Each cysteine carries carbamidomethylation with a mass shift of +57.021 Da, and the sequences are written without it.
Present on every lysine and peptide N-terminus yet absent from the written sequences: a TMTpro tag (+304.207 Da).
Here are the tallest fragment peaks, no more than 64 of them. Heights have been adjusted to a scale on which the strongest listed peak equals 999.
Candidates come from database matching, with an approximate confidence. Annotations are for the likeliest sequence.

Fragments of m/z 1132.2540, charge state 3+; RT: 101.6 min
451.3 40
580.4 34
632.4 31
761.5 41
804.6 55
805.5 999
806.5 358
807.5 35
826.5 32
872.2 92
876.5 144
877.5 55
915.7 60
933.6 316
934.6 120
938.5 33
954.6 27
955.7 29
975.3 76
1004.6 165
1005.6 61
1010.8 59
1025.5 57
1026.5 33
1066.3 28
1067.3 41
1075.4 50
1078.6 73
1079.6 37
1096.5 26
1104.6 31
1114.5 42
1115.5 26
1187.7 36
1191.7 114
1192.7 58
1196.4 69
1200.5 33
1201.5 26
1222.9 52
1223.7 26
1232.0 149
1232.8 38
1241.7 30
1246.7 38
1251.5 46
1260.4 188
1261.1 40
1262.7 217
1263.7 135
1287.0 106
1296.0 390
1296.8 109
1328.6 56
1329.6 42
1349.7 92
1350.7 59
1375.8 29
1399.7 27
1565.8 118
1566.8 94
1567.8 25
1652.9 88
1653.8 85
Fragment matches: 451.3 is y1, 580.4 is y2, 632.4 is b3, 761.5 is b4, 805.5 is y4, 806.5 is y4 M+1, 872.2 is y14^2+, 876.5 is y5, 877.5 is y5 M+1, 933.6 is y6, 934.6 is y6 M+1, 1004.6 is y7, 1005.6 is y7 M+1, 1010.8 is b17^2+, 1078.6 is b7, 1079.6 is b7 M+1, 1191.7 is b8, 1192.7 is b8 M+1, 1196.4 is b20^2+, 1232.0 is b21^2+, 1246.7 is y9, 1260.4 is b22^2+, 1262.7 is b9, 1263.7 is b9 M+1, 1287.0 is b23-H2O^2+, 1296.0 is b23^2+, 1349.7 is b10, 1350.7 is b10 M+1, 1375.8 is y10, 1565.8 is b12, 1566.8 is b12 M+1, 1652.9 is b13, 1653.8 is b13 M+1
Hits:
* IDVESTELASSESPQAAELEAGAPQEK | high
Calculated monoisotopic mass: 3393.7284 Da | Share of listed intensity explained: 79% | Cleavages seen: 16 of 26 | Source protein: Amphiphysin (Amph, O08838) | Location: 502-528 | Protein's organism: Rattus norvegicus | Observed mass: 3393.740 Da | Residues the ladder does not order: I1-V3, S5-E7, S11-E12, P14-A17, L19-E20, P24-Q25

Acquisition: Sample origin: Rattus norvegicus. Enzyme: trypsin. The spectra come from Orbitrap Fusion Lumos, and fragmentation was by CID. The fragment scans are low resolution (about ±0.5 m/z).